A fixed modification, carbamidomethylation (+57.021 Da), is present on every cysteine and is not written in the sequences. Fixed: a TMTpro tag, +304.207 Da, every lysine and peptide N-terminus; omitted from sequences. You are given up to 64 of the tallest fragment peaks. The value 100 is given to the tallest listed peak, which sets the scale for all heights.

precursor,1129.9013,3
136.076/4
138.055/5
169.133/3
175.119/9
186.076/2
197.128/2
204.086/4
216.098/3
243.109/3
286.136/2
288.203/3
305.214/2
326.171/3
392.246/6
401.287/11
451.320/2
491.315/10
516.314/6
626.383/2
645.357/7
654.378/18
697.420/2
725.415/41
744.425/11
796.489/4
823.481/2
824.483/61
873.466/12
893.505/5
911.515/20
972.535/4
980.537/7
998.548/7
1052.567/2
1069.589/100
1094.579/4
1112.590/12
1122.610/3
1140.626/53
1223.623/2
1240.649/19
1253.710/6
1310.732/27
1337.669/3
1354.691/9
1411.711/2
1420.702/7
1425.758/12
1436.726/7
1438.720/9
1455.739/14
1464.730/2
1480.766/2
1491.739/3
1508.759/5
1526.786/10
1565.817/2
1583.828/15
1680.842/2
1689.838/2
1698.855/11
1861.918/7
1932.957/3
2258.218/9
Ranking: {"SVYAVSSNQNTAYN(+0.98)GTDGLAPVEVEDLLR": "99%"}
Error: +0.5 ppm
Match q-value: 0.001
Protein: Palmdelphin (Palmd, Q4KM62)
Residues: 215-243
Protein's organism: Rattus norvegicus
Peak labels:
136.076,Imm-Y
169.133,internal-PV-CO
175.119,y1
197.128,internal-PV
216.098,internal-NT
243.109,internal-NQ
288.203,y2
305.214,tag ion
326.171,internal-PVE
392.246,b1
401.287,y3
491.315,b2
516.314,y4
626.383,a3
645.357,y5
654.378,b3
697.420,a4
725.415,b4
744.425,y6
796.489,a5
824.483,b5
873.466,y7
893.505,b6-H2O
911.515,b6
972.535,y8
980.537,b7-H2O
998.548,b7
1052.567,y9-NH3
1069.589,y9
1094.579,b8-H2O
1112.590,b8
1122.610,y10-H2O
1140.626,y10
1223.623,b9-NH3
1240.649,b9
1253.710,y11
1310.732,y12
1337.669,b10-NH3
1354.691,b10
1425.758,y13
1438.720,b11-NH3
1455.739,b11
1508.759,b12-H2O
1526.786,b12
1565.817,y15-H2O
1583.828,y15
1680.842,y16-H2O
1689.838,b13
1698.855,y16
1932.957,y18

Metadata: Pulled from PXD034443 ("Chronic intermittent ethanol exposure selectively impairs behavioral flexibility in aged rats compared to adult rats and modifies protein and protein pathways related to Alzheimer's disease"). This sample is of Rattus norvegicus origin. Conditions of this sample: material: hippocampus; time: aged (70 weeks old at start); tmt mix: ethanol gavage and water gavage rats; fraction: 16. The protease here was trypsin. The measurements were made on Q Exactive HF.